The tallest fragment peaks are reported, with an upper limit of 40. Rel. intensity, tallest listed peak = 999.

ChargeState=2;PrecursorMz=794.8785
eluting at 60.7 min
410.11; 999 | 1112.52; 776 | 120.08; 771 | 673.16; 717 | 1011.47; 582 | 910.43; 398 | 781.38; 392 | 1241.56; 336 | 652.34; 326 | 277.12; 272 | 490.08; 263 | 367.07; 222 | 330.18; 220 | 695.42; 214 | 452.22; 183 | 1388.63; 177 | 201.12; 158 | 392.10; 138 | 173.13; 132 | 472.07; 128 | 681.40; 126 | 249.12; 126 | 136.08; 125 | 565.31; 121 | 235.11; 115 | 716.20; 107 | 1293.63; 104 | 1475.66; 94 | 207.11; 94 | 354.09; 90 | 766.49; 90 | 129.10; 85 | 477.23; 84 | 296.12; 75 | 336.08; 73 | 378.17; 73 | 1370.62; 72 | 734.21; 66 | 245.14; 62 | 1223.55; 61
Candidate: LSFETTEESLRNY
Match probability: 99%
Elemental formula: C69H105N17O26
Theoretical neutral mass: 1587.7417 Da
From protein: Heterogeneous nuclear ribonucleoproteins A2/B1 (HNRNPA2B1, P22626)
Residues: 28-40
Taxon: Homo sapiens
Neutral mass: 1587.742 Da
Order not shown by the fragments: N12-Y13
Matched peaks: 296.12 -> y2 +NY, 452.22 -> y3 +R, 565.31 -> y4 +L, 652.34 -> y5 +S, 781.38 -> y6 +E, 910.43 -> y7 +E, 1011.47 -> y8 +T, 1112.52 -> y9 +T, 1241.56 -> y10 +E, 1388.63 -> y11 +F, 1475.66 -> y12 +S, 201.12 -> b2 +LS, 477.23 -> b4 +FE, 1293.63 -> b11, 1223.55 -> y10-H2O, 1370.62 -> y11-H2O, 330.18 -> b3-H2O, 173.13 -> a2, 207.11 -> int SF-CO, 235.11 -> int SF, 249.12 -> int FE-CO, 277.12 -> int FE, 378.17 -> int FET, 120.08 -> imm. F, 136.08 -> imm. Y

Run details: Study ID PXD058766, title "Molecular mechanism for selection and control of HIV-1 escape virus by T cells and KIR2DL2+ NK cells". The study covers Homo sapiens and Human immunodeficiency virus 1. Recorded for this sample: strain: CD4.221-C*12:02; material: B lymphoblastoid cells; treatment: HIV-1 NL4-3 PolV472A infection; genotype: virus Pol V472A mutant; time: 3 days post infection; extract: HLA class I peptides (W6/32 immunoprecipitation); fraction: odd fraction pool. The peptides under study were measured in the absence of a protease digestion step. MS used: Q Exactive HF.